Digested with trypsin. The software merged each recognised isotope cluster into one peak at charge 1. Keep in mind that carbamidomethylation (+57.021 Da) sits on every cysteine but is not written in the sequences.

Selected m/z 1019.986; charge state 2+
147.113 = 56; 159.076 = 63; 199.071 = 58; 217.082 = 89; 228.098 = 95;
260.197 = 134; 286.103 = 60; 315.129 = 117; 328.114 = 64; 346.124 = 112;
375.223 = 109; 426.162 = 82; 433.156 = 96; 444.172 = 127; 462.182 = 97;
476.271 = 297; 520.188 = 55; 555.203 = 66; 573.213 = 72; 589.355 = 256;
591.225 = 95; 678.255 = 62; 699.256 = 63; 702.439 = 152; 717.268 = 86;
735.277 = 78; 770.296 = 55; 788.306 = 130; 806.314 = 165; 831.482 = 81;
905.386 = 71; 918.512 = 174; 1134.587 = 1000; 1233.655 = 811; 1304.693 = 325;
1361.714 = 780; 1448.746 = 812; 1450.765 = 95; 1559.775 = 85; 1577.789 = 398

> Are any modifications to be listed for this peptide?
No, there is none to report.

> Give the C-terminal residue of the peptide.
K (lysine).

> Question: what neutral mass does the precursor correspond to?
Result 2037.957 Da; calc: (m/z − 1.00728) × 2.

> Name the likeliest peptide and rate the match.
* ASSSEESGAVDTSELLTDLK (prob. 99%)

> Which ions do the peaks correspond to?
147.113 -> y1 +K | 260.197 -> y2 +L | 375.223 -> y3 +D | 476.271 -> y4 +T | 589.355 -> y5 +L | 702.439 -> y6 +L | 831.482 -> y7 +E | 918.512 -> y8 +S | 1134.587 -> y10 +DT | 1233.655 -> y11 +V | 1304.693 -> y12 +A | 1361.714 -> y13 +G | 1448.746 -> y14 +S | 1577.789 -> y15 +E | 159.076 -> b2 +AS | 462.182 -> b5 +SSE | 591.225 -> b6 +E | 678.255 -> b7 +S | 735.277 -> b8 +G | 806.314 -> b9 +A | 905.386 -> b10 +V | 1559.775 -> y15-H2O | 228.098 -> b3-H2O | 315.129 -> b4-H2O | 444.172 -> b5-H2O | 573.213 -> b6-H2O | 717.268 -> b8-H2O | 788.306 -> b9-H2O | 199.071 -> internal SE-H2O | 217.082 -> internal SE | 328.114 -> internal SEE-H2O | 346.124 -> internal SEE | 433.156 -> internal SSEE

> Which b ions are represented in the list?
b2, b5, b6, b7, b8, b9 and b10.

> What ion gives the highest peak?
mz=1134.587; ion=y10; description=the last 10 residues (DTSELLTDLK), charge 1+

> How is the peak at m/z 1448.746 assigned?
For m/z 1448.746, the assignment is y14: the last 14 residues (SGAVDTSELLTDLK), charge 1+.

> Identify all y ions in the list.
y1, y2, y3, y4, y5, y6, y7, y8, y10, y11, y12, y13, y14 and y15.